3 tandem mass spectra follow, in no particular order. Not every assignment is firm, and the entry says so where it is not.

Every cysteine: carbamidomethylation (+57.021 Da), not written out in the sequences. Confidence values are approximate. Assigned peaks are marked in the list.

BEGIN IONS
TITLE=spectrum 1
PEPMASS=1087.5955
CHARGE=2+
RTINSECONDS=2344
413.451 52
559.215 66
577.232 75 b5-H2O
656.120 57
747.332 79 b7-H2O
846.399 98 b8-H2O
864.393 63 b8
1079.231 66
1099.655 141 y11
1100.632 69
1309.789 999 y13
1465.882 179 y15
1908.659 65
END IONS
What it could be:
#1 ETYNSLGVPIGATVQAIQAIK as its M+1 isotope (0.60)

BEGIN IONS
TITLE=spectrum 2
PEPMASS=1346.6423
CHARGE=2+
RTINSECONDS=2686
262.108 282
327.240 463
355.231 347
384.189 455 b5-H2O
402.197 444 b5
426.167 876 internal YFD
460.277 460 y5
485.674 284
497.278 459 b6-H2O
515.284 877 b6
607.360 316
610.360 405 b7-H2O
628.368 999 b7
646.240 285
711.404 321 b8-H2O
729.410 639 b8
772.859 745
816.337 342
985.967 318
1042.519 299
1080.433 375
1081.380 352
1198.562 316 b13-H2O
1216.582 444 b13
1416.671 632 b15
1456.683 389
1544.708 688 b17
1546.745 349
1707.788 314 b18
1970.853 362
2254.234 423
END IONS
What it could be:
#1 SAATALLTGEDADEAGAYFDYVIGALS as its M+1 isotope (0.90)
Bond coverage: 9 of 26

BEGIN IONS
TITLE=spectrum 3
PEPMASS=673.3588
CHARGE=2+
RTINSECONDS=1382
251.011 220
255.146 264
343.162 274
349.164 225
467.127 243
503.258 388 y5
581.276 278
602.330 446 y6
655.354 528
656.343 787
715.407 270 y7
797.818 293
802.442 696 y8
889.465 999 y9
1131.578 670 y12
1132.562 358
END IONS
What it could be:
#1 ITGNASSIVAN(+0.98)AAR (0.85)
Bond coverage: 6 of 13

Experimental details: Enzymatic digestion was performed using trypsin. Measurements were performed with Orbitrap Exploris 480 as the instrument.